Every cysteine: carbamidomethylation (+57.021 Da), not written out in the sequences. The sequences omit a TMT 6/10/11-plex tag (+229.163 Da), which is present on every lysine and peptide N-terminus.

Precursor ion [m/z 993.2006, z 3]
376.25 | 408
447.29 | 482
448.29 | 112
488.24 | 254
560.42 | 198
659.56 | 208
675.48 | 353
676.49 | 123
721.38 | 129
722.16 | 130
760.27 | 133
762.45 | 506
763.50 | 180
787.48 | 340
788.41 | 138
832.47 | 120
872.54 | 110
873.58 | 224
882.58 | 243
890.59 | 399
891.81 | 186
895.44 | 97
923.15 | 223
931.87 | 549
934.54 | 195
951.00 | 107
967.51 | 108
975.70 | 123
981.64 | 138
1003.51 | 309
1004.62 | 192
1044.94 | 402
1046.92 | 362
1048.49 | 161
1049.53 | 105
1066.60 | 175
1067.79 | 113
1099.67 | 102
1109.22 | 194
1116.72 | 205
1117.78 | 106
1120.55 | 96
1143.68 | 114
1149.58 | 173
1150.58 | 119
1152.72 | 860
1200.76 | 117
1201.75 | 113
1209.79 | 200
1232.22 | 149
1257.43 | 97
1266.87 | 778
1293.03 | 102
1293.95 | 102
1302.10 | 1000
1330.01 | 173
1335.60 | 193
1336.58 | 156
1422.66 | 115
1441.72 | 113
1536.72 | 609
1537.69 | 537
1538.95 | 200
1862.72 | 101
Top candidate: QVCAVFNTWSNPEVLLQSDIAK, 0.99
Monoisotopic mass: 2976.5785 Da | Intensity explained: 60% | Protein: AP-1 complex subunit beta-1 (APL2, P36000) | Residues: 446-467 | Order not shown by the fragments: Q1-V5, P12-V14
Fragment assignments:
376.25 | 408 y1
447.29 | 482 y2
448.29 | 112 y2+i
488.24 | 254 ?
560.42 | 198 y3
659.56 | 208 ?
675.48 | 353 y4
676.49 | 123 y4+i
721.38 | 129 y11²⁺
722.16 | 130 ?
760.27 | 133 ?
762.45 | 506 y5
763.50 | 180 y5+i
787.48 | 340 b5
788.41 | 138 b5+i
832.47 | 120 ?
872.54 | 110 y6-H2O
873.58 | 224 ?
882.58 | 243 ?
890.59 | 399 y6
891.81 | 186 ?
895.44 | 97 ?
923.15 | 223 ?
931.87 | 549 b14²⁺
934.54 | 195 b6
951.00 | 107 ?
967.51 | 108 ?
975.70 | 123 ?
981.64 | 138 ?
1003.51 | 309 y7
1004.62 | 192 y7+i
1044.94 | 402 b16²⁺
1046.92 | 362 ?
1048.49 | 161 b7
1049.53 | 105 b7+i
1066.60 | 175 ?
1067.79 | 113 ?
1099.67 | 102 y8-NH3 or b17-H2O²⁺
1109.22 | 194 ?
1116.72 | 205 y8
1117.78 | 106 y8+i
1120.55 | 96 ?
1143.68 | 114 ?
1149.58 | 173 b8
1150.58 | 119 b8+i
1152.72 | 860 ?
1200.76 | 117 b19-H2O²⁺
1201.75 | 113 ?
1209.79 | 200 b19²⁺
1232.22 | 149 ?
1257.43 | 97 ?
1266.87 | 778 ?
1293.03 | 102 ?
1293.95 | 102 ?
1302.10 | 1000 b21²⁺
1330.01 | 173 ?
1335.60 | 193 b9
1336.58 | 156 b9+i
1422.66 | 115 b10
1441.72 | 113 ?
1536.72 | 609 b11
1537.69 | 537 b11+i
1538.95 | 200 ?
1862.72 | 101 ?

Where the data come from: Biological source: Saccharomyces cerevisiae. Conditions of this sample: run type: fraction series; method: TMT 2-plex, multinotch SPS-MS3, Orbitrap Fusion; fraction: super-fraction 12. Expect fragment mass errors of up to 0.5 m/z.